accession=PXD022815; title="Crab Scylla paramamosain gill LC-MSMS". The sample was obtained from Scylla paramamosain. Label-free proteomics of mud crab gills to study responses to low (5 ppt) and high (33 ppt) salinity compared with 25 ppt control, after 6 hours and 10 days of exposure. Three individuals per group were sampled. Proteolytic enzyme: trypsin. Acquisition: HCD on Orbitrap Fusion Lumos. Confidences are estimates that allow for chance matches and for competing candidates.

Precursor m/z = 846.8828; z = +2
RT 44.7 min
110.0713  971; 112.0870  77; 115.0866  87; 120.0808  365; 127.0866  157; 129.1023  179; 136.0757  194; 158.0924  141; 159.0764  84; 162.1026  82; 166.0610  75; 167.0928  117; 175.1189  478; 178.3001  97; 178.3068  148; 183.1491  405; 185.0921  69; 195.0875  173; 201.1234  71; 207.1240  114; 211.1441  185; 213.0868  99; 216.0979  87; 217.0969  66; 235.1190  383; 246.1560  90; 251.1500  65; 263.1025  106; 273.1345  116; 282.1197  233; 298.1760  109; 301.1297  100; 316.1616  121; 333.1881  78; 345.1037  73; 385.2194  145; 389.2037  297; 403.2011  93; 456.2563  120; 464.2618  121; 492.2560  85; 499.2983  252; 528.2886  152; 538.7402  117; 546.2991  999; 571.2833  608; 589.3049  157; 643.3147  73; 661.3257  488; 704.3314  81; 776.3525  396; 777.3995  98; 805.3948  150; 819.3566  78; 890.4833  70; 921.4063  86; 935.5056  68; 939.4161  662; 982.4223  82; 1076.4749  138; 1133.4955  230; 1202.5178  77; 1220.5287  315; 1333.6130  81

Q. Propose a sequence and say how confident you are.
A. {"FDPLSGHYDDGGVSAR": "99%"}

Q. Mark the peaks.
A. H immonium = 110.0713, R-NH3 immonium = 112.0870, F immonium = 120.0808, Y immonium = 136.0757, y(1)-NH3 = 158.0924, SA internal = 159.0764, GH-CO internal = 167.0928, y(1) = 175.1189, PL-CO internal = 183.1491, DP-CO internal = 185.0921, GH internal = 195.0875, LS internal = 201.1234, PL internal = 211.1441, DP internal = 213.0868, y(2) = 246.1560, b(2) = 263.1025, HY-CO internal = 273.1345, SGH internal = 282.1197, PLS internal = 298.1760, HY internal = 301.1297, y(3)-NH3 = 316.1616, y(3) = 333.1881, DDGG internal = 345.1037, PLSGH internal = 492.2560, y(6)-H2O = 528.2886, y(10)++ = 538.7402, y(6) = 546.2991, y(7)-H2O = 643.3147, y(7) = 661.3257, y(8) = 776.3525, y(9)-H2O = 921.4063, y(9) = 939.4161, y(10) = 1076.4749, y(11) = 1133.4955, y(12)-H2O = 1202.5178, y(12) = 1220.5287, y(13) = 1333.6130

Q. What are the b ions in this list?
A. b2.

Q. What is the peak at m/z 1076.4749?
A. The identity of the m/z 1076.4749 peak is y(10): the last 10 residues (HYDDGGVSAR), charge 1+.

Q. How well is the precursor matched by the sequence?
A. With a calculated m/z of 846.8843, the error comes to -1.7 ppm.

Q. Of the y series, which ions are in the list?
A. y1, y2, y3, y6, y7, y8, y9, y10, y11, y12 and y13.